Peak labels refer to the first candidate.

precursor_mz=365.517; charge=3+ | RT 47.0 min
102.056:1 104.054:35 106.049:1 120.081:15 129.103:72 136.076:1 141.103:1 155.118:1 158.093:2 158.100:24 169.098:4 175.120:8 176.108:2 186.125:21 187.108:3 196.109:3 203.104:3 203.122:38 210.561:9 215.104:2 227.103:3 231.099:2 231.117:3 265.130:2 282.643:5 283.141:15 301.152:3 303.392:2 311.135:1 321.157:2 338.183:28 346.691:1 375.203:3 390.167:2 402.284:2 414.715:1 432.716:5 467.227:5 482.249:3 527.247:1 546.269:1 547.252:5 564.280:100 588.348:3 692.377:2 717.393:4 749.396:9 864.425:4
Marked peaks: imm. E = 102.056; imm. M = 104.054; imm. Y = 136.076; y(1)-NH3 = 158.093; y(1) = 175.120; int. GK = 186.125; int. VD-CO = 187.108; a(2) = 203.122; int. VD = 215.104; int. PE = 227.103; b(2) = 231.117; y(4)++ = 282.643; int. DGK = 301.152; y(2)-NH3 = 321.157; y(2) = 338.183; y(5)++ = 346.691; y(6)++ = 375.203; int. PEY = 390.167; y(7)++ = 432.716; y(3) = 467.227; y(8)++ = 482.249; y(4)-H2O = 546.269; y(4)-NH3 = 547.252; y(4) = 564.280; y(5) = 692.377; y(6) = 749.396; y(7) = 864.425
Candidates, best first:
* MVDGKPEYR - very strong
Mods: none | Formula: C47H75N13O15S | Protein: Mitochondrial 2-oxoglutarate/malate carrier protein (Dmel\CG1907, Q9VAJ9) | Residues: 249-257 | Taxon: Drosophila melanogaster

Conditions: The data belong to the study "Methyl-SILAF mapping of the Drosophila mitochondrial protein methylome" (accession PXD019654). Species sampled: Drosophila melanogaster. The sample was digested using trypsin. Fragmentation by HCD.